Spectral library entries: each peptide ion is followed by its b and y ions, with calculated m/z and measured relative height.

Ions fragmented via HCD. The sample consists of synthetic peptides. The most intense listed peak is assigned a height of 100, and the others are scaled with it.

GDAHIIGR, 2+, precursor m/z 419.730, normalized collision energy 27
173.056 6 b2
175.119 11 y1
232.140 18 y2
244.093 2 b3
298.187 70 y5²⁺
333.706 81 y6²⁺
345.224 66 y3
381.152 37 b4
391.219 11 y7²⁺
458.309 100 y4
494.236 21 b5
595.367 25 y5
607.320 6 b6
664.341 2 b7
666.405 8 y6

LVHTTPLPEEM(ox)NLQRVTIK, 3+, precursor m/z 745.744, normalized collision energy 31
147.113 39 y1
213.160 9 b2
260.197 17 y2
325.187 5 b6²⁺
350.219 72 b3
361.245 10 y3
451.266 22 b4
460.313 5 y4
552.314 18 b5
559.821 8 y9²⁺
616.414 10 y5
624.342 7 y10²⁺
737.390 87 y12²⁺
744.473 16 y6
762.451 18 b7
793.932 7 y13²⁺
842.459 100 y14²⁺
892.982 63 y15²⁺
943.506 54 y16²⁺
988.517 8 b17²⁺
1012.036 16 y17²⁺
1473.773 17 y12

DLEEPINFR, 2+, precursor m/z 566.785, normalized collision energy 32
175.119 4 y1
229.118 38 b2
322.187 5 y2
323.687 20 y5²⁺
358.161 13 b3
436.230 11 y3
487.203 2 b4
549.314 5 y4
646.367 100 y5
775.410 29 y6
904.452 32 y7

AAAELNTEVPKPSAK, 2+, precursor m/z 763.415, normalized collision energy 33
143.081 25 b2
147.113 5 y1
214.119 31 b3
218.150 5 y2
305.182 4 y3
343.161 37 b4
402.235 74 y4
428.250 10 y8²⁺
456.245 10 b5
478.774 2 y9²⁺
530.330 7 y5
535.796 3 y10²⁺
570.288 3 b6
592.338 6 y11²⁺
627.382 100 y6
656.859 4 y12²⁺
671.336 3 b7
692.378 5 y13²⁺
726.451 29 y7
727.896 3 y14²⁺
800.378 3 b8
855.493 19 y8
899.447 3 b9
956.541 30 y9
1070.584 51 y10
1183.668 24 y11
1312.711 5 y12
1383.748 3 y13

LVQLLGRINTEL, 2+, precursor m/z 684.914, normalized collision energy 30
132.102 10 y1
213.160 39 b2
261.145 5 y2
341.218 100 b3
362.192 6 y3
390.758 2 b7²⁺
454.302 32 b4
476.235 2 y4
554.846 3 b10²⁺
567.386 8 b5
578.838 2 y10²⁺
619.367 2 b11²⁺
745.420 6 y6
780.509 13 b7
802.442 91 y7
893.593 10 b8
915.526 74 y8
1007.636 14 b9
1028.610 53 y9
1108.684 9 b10
1156.668 38 y10
1237.726 5 b11
1255.737 3 y11

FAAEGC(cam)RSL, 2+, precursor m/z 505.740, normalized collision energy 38
132.102 8 y1
219.113 63 b2
290.150 7 b3
375.235 5 y3
535.266 4 y4
592.287 74 y5
721.330 40 y6
792.367 100 y7
863.404 43 y8

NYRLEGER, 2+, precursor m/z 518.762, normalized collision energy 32
175.119 100 y1
278.114 12 b2
304.162 2 y2
361.183 59 y3
367.185 1 b6²⁺
380.209 9 y6²⁺
434.215 17 b3
461.741 12 y7²⁺
490.226 25 y4
547.299 6 b4
603.310 53 y5
676.341 38 b5
733.363 8 b6
862.405 56 b7